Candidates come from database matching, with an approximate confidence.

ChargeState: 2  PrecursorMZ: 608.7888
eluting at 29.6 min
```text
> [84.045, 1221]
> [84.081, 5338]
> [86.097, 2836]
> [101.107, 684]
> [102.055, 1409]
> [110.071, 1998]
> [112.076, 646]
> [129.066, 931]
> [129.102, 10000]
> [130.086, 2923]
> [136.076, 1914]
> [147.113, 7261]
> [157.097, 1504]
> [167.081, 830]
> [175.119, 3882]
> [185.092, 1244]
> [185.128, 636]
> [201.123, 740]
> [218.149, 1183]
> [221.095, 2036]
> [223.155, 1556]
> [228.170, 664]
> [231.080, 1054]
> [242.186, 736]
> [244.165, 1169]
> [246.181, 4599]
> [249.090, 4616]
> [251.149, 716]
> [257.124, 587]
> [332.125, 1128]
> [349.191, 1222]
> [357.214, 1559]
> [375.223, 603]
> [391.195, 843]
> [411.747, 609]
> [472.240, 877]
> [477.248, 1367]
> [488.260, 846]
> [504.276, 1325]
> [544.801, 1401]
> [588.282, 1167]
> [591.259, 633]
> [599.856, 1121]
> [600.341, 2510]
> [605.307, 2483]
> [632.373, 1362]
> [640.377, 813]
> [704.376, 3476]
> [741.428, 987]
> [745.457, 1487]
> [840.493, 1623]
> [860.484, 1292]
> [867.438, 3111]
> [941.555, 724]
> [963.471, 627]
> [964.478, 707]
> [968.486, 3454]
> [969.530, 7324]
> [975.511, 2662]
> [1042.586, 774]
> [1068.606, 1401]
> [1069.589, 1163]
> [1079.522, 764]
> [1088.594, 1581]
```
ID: M(ox)TTYVQQMAK
ID confidence: confident, 99%
Share of listed intensity explained: 49%; Residues whose order the peaks leave open: M1-T2
Marked peaks: 147.113 -> y1, 218.149 -> y2, 349.191 -> y3, 477.248 -> y4, 605.307 -> y5, 704.376 -> y6, 867.438 -> y7, 968.486 -> y8, 249.090 -> b2, 129.102 -> y1-H2O, 130.086 -> y1-NH3, 201.123 -> y2-NH3, 588.282 -> y5-NH3, 185.092 -> b2-CH4SO, 231.080 -> b2-H2O, 332.125 -> b3-H2O, 221.095 -> a2, 391.195 -> internal-YVQ, 84.045 -> imm(Q-NH3), 84.081 -> imm(K-NH3), 101.107 -> imm(K), 136.076 -> imm(Y)

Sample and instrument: This one is from Nasonia vitripennis. Protease for the digest: trypsin. MS/MS acquired on Q Exactive HF.